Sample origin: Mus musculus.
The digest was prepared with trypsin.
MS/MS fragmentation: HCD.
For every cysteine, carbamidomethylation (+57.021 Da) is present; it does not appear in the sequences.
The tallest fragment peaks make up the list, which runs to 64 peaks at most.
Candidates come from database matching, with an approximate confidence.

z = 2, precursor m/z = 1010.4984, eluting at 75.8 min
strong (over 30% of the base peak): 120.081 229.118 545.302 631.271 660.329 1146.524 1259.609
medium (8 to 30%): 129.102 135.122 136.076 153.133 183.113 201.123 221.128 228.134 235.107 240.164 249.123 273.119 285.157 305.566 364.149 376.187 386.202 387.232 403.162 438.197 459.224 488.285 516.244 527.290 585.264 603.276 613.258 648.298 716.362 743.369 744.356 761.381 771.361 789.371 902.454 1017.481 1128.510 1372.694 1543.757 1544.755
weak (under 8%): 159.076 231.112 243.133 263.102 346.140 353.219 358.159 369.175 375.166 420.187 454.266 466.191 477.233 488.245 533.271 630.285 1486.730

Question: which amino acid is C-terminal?
K, that is, lysine.

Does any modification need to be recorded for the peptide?
Yes; a heavy SILAC label on K18.

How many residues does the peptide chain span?
Residues: 18.

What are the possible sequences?
LDFTGNLIEDIEDGTFSK[Label:13C(6)]
Estimated probability: 0.99
Runners-up: -

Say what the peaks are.
120.08 imm(F)
135.12 y1-H2O
153.13 y1
159.08 internal TG
201.12 a2
221.13 internal FT-CO
228.13 internal NL
229.12 b2
231.11 internal FT-H2O
235.11 internal FS
240.16 y2
243.13 internal IE
249.12 internal FT
263.10 internal DF
273.12 internal TGN
285.16 internal GNL
346.14 internal DFT-H2O
358.16 internal IED
364.15 internal DFT
376.19 b3
386.20 internal TGNL
387.23 y3
420.19 internal FTGN
459.22 b4-H2O
477.23 b4
488.29 y4
516.24 b5-H2O
527.29 y5-H2O
545.30 y5
630.29 b6-H2O
631.27 b6-NH3
648.30 b6
660.33 y6
743.37 b7-H2O
744.36 b7-NH3
761.38 b7
771.36 y7-H2O
789.37 y7
902.45 y8
1017.48 y9
1128.51 y10-H2O
1146.52 y10
1259.61 y11
1372.69 y12
1486.73 y13
1543.76 y14
1544.76 y14 M+1